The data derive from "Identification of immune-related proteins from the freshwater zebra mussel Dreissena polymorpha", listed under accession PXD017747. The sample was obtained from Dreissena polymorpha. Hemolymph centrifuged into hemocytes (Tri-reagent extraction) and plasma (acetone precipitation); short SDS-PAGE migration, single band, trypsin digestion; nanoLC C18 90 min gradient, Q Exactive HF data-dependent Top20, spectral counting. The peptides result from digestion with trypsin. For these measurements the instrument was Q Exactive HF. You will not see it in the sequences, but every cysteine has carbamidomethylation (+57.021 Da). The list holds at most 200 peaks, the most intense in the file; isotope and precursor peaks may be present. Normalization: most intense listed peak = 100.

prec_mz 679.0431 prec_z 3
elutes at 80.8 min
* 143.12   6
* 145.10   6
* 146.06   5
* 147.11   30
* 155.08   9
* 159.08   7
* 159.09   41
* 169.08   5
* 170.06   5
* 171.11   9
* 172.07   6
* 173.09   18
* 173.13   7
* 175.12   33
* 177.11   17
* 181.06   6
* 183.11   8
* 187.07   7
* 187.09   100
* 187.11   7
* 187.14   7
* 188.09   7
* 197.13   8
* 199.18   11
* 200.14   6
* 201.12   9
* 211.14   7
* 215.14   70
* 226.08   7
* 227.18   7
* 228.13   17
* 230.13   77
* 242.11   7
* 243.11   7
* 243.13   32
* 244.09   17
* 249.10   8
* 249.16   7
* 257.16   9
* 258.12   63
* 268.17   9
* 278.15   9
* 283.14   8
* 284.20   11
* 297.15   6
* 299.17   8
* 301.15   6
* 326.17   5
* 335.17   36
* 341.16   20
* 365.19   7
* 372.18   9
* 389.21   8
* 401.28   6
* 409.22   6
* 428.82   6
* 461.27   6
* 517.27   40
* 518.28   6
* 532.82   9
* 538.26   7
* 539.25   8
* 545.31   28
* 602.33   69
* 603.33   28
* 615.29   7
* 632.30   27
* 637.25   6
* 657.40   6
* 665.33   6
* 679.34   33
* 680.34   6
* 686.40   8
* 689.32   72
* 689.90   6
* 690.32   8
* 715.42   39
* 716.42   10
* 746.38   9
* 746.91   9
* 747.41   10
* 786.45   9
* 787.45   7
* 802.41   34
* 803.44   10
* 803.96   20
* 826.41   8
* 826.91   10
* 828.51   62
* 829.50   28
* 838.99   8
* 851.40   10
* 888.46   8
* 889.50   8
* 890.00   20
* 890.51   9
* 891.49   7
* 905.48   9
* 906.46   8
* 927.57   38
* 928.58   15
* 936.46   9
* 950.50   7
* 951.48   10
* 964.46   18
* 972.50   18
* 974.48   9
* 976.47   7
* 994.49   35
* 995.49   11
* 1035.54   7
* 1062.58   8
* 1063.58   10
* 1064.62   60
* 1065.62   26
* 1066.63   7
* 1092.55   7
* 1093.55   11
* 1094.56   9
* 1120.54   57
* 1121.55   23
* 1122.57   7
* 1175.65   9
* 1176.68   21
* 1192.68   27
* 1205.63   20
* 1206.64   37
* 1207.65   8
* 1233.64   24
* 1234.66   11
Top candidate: AWTALNSVQHVLLGPLGMK
Confidence: confident, 99%
Other contenders: none
Precursor error: -0.5 ppm | Intensity explained: 37% | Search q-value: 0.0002 | Neutral mass: 2034.107 Da | Order not fixed by the main ion series: A1-W2, A4-L5, S7-V8, P15-L16
Labelled peaks: 147.11 is y_1+, 159.09 is W immonium, 230.13 is a_2+, 258.12 is b_2+, 268.17 is int LGP, 278.15 is y_2+, 283.14 is int NSV-H2O, 284.20 is int LLG, 299.17 is int ALN, 301.15 is int NSV, 335.17 is y_3+, 341.16 is b_3-H2O+, 365.19 is int VQH, 532.82 is y_10++, 545.31 is y_5+, 602.33 is y_6+, 603.33 is y_6+ M+1, 689.90 is y_13++, 715.42 is y_7+, 716.42 is y_7+ M+1, 746.91 is y_14++, 747.41 is y_14++ M+1, 826.41 is b_8-NH3+, 828.51 is y_8+, 829.50 is y_8+ M+1, 838.99 is y_16++, 889.50 is y_17++, 927.57 is y_9+, 1064.62 is y_10+, 1065.62 is y_10+ M+1, 1066.63 is y_10+ M+2, 1175.65 is y_11-NH3+, 1192.68 is y_11+